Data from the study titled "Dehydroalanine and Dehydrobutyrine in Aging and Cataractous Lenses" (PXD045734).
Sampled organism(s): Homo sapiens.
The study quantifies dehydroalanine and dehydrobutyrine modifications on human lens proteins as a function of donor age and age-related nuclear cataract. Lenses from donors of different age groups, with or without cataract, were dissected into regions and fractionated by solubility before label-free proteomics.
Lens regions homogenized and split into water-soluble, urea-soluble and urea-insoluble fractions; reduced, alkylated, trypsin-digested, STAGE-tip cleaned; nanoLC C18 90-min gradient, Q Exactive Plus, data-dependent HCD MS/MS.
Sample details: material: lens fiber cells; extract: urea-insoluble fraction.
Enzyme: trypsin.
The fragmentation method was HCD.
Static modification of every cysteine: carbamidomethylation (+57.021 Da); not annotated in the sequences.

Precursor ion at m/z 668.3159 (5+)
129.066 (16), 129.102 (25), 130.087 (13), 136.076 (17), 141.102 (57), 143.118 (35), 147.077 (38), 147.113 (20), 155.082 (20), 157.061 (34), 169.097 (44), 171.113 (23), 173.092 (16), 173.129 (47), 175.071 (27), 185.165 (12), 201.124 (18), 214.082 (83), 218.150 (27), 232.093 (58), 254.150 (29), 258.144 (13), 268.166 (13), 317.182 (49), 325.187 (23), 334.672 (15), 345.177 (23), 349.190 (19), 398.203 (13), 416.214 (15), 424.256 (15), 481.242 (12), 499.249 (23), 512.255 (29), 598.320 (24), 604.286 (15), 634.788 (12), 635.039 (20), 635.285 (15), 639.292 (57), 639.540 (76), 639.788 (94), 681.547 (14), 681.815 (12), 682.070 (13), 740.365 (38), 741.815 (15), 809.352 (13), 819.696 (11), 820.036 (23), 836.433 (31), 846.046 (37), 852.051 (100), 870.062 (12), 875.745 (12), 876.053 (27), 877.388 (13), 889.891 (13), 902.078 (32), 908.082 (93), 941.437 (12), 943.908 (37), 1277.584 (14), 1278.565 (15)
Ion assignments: none made
Proposed sequence: unassigned